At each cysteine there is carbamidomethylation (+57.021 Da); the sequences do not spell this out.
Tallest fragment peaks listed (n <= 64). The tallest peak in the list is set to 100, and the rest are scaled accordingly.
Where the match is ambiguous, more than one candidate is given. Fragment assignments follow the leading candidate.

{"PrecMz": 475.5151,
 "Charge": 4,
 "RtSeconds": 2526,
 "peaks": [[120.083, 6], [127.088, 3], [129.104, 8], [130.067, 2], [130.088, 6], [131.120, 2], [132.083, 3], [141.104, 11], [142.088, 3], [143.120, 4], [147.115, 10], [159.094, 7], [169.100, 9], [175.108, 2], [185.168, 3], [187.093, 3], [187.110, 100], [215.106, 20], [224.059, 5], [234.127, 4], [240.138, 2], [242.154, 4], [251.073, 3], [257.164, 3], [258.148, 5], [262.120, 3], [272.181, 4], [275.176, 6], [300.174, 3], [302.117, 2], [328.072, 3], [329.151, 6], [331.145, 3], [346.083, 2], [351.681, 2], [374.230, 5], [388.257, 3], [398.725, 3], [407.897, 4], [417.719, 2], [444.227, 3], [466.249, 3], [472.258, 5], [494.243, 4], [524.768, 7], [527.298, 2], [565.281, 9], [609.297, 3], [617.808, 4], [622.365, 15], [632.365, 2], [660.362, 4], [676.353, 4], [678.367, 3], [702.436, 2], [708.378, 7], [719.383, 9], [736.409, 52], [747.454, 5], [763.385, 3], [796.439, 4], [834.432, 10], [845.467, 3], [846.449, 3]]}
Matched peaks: y1 +K 147.115; y8 796.439; y8++ 398.725; y11++ +VSA 527.298; y13+++ +PA 407.897; b2 +DV 215.106; b5 +HAA 494.243; b6 +A 565.281; b7 +I 678.367; y1-H2O 129.104; y1-NH3 130.088; b7-H2O 660.362; a2 187.110; a5 466.249; internal AVS-H2O 240.138; internal AVS 258.148
Sequences that fit:
1. DVHAAAIPAVSAPHLGSASK | probable
Mods: none | Molecular formula: C83H135N25O26 | Precursor mass error: +15.9 ppm | Explained intensity: 42% | Precursor neutral mass: 1898.031 Da | Order taken from the database: D1-V2, H3-A5, P8-A9, V10-A12, P13-S19
Probably co-isolated: WSGFPAER [z=2] - b3 331.145; y4 472.258; y6 676.353; y7 763.385

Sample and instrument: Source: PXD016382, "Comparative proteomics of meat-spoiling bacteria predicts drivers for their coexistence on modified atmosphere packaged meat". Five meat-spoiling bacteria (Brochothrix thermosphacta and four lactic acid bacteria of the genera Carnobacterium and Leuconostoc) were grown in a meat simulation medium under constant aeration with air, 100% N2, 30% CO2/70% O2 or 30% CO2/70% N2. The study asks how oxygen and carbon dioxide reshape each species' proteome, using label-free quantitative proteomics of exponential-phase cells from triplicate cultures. Conditions of this sample: material: bacterial cells; medium: meat simulation medium; time: exponential growth phase. Proteins were proteolysed with trypsin. The instrument was Q Exactive HF-X, and the fragmentation method was HCD.